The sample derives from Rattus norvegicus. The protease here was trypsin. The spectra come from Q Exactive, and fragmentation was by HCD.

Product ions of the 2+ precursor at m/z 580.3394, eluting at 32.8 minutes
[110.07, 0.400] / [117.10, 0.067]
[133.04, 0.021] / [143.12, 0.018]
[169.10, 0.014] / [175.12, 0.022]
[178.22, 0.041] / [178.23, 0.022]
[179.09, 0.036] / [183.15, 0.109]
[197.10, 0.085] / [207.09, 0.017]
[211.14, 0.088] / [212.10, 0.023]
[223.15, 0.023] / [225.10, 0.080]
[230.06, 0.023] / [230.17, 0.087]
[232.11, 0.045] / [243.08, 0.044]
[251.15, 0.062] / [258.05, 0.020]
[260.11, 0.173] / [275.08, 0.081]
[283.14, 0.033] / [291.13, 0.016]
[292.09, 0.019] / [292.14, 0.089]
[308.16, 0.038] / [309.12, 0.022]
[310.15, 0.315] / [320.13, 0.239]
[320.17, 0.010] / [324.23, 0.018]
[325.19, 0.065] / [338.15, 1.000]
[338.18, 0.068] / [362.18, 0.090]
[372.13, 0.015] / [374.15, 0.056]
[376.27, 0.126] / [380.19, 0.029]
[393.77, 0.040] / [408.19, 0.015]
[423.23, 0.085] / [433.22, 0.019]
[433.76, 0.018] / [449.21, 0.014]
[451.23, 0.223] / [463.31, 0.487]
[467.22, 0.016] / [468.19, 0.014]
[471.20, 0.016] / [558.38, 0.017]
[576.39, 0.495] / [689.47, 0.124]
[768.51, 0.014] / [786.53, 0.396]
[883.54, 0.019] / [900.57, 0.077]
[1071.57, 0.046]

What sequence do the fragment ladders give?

A precursor at m/z 580.3394 with charge 2+ means a neutral mass of 1158.664 Da.

From the C-terminus, the y series, with water plus one proton (19.018) as its origin:
y1 376.27: +357.25 = K(+229.16)
y2 463.31: +87.04 = S
y3 576.39: +113.08 = L/I
y4 689.47: +113.08 = L/I
y5 786.53: +97.06 = P
y6 900.57: +114.04 = N
From the end of the y ladder to the whole peptide (MH+): 259.10 = maybe C(+57.02) + V, or M + Q; order not shown

b series from the N-terminal end, starting value H+ (1.007):
b2 260.11: +259.10 = maybe C(+57.02) + V, or M + Q; order not shown
b3 374.15: +114.04 = N
b4 471.20: +97.05 = P

So far the sequence reads {259.10}NPLLSK[+229.1629], with masses in place of the unread parts. Read L as L or I.

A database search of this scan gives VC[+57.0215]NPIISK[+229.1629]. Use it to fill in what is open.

VC[+57.0215] weighs 259.099, for the gap of 259.10.
Its calculated mass is 1158.663 Da, and the precursor gives 1158.664.

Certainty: very strong
Identified fragments: 376.27 is y(1); 463.31 is y(2); 576.39 is y(3); 689.47 is y(4); 786.53 is y(5); 393.77 is y(5) 2+; 900.57 is y(6); 260.11 is b(2); 374.15 is b(3); 471.20 is b(4); 558.38 is y(3)-H2O; 768.51 is y(5)-H2O; 883.54 is y(6)-NH3; 232.11 is a(2); 324.23 is internal PII; 325.19 is internal NPI; 372.13 is internal C[+57.0215]NP; 133.04 is C(cam) immonium; 230.17 is cleaved tag